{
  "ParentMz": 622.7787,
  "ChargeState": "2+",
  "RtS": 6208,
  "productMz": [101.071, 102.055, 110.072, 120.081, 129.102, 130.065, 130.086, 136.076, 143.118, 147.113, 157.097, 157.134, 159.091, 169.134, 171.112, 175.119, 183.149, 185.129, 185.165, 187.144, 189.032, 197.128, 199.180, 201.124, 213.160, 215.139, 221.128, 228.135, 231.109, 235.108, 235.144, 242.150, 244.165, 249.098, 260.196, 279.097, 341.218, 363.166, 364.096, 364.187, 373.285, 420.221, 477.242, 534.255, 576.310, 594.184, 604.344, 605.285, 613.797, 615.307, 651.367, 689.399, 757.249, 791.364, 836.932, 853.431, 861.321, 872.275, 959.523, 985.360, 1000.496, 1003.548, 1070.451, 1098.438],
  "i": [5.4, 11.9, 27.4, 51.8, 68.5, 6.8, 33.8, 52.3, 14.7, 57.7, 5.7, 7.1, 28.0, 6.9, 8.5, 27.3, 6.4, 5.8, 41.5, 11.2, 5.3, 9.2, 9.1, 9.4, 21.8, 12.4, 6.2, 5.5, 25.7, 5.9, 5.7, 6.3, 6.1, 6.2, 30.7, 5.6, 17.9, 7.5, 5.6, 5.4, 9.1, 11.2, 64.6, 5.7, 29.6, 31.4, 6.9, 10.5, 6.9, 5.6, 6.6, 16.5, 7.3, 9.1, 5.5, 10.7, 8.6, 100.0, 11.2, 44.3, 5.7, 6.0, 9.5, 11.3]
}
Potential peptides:
1. M[+15.9949]D[-18.0106]FSDYDLLK	90%
PTMs: oxidation on M1 and dehydration on D2 | Formula: C56H81N11O19S | Theoretical neutral mass: 1243.5431 Da | Precursor error: -0.2 ppm | Cleavages seen: 7 of 9 | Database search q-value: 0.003 | From protein: Meprin A subunit beta (Mep1b, Q61847) | Organism: Mus musculus
What each peak is:
Imm-F	120.081
y1-H2O	129.102
y1-NH3	130.086
Imm-Y	136.076
y1	147.113
int. FS	235.108
y2	260.196
int. DY	279.097
b5	594.184
y5	651.367
b6	757.249
y7	853.431
b7	872.275
b8	985.360
y8	1000.496
a9	1070.451
b9	1098.438

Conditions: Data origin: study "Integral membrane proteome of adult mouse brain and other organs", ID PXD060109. Sample from Mus musculus. Sample details: genotype: wild type; material: intestine; extract: integral membrane fraction (carbonate-extracted); time: adult. Peptides were produced with trypsin as the protease.